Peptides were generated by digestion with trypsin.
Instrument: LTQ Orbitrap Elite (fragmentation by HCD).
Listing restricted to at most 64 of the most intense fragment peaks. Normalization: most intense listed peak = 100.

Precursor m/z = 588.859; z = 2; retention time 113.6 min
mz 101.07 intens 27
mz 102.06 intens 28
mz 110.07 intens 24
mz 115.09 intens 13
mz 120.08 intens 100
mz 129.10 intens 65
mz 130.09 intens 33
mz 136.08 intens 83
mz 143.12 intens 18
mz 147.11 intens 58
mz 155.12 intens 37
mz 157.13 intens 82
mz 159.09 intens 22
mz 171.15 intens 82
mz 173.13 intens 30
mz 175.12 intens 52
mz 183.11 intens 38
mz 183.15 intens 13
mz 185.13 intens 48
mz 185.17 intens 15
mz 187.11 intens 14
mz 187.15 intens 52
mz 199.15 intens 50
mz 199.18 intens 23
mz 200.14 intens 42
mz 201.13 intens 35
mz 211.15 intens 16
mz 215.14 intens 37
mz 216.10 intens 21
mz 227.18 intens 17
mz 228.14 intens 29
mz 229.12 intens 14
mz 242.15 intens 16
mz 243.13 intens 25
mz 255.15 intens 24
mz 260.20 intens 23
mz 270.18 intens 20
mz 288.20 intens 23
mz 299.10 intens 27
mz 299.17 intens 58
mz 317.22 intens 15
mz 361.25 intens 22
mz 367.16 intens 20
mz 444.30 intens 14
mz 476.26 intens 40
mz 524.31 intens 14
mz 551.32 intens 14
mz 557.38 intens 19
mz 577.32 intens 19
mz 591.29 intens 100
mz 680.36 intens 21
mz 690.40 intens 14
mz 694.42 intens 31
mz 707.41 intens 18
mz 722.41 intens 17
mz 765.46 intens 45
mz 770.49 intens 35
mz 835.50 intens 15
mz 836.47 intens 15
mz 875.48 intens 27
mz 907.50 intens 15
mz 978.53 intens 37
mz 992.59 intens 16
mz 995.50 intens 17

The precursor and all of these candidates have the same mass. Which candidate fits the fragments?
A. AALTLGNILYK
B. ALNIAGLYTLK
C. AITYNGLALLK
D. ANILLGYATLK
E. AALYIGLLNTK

Result: B, ALNIAGLYTLK.

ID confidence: near certain
Interpreted peaks:
ion	m/z
y1-H2O	129.10
y1-NH3	130.09
imm. Y	136.08
y1	147.11
a2	157.13
b2	185.13
int(IAG)	242.15
y2	260.20
b3	299.17
y3	361.25
y4	524.31
y6	694.42
y7	765.46
y9	992.59
Probably mixed in: VVAAEGVGSLFK/2 at m/z 588.84, with b2 199.15, b3 270.18, y5 551.32, y7 707.41, y9 907.50, y10 978.53